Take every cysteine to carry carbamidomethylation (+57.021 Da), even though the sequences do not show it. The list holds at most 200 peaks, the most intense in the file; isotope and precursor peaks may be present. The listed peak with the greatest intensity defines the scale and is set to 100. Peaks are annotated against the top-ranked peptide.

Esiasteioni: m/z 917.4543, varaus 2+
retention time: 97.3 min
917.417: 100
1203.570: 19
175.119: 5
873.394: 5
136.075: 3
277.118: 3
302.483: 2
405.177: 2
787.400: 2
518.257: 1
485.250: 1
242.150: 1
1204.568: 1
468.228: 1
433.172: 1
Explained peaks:
1203.570 y11
175.119 y1
277.118 b2
787.400 y7
518.257 b5
242.150 IGA internal
1204.568 y11 13C
Candidate sequences:
- FEIGAIPGFDATDEVPR - 90%
PTMs: none | Formula: C83H124N20O27 | Calculated mass: 1832.8945 Da | Precursor error: -0.2 ppm | Precursor neutral mass: 1832.894 Da | Order not shown by the fragments: F1-E2, I3-A5, P7-D10, A11-P16

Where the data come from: The sample was obtained from Microbacterium sp. Sample conditions: strain: HG3. The proteins had been digested by trypsin. Instrument used: Q Exactive HF.